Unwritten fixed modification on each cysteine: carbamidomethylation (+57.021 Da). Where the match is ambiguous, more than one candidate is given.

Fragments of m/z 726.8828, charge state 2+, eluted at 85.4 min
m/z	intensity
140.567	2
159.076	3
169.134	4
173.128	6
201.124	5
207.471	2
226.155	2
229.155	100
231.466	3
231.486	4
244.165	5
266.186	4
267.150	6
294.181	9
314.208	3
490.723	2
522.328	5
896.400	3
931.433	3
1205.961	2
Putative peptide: SLLSSAENEPPVPL, 80%
Neutral mass: 1451.751 Da
Fragment annotation: 159.076 int SA, 173.128 a2, 201.124 b2, 229.155 y2, 294.181 int PPV, 314.208 b3, 522.328 y5, 931.433 b9

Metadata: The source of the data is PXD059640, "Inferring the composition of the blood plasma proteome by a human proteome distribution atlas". The sample under study is from Homo sapiens. Protein cleavage by trypsin. Data were collected with HCD fragmentation on Q Exactive.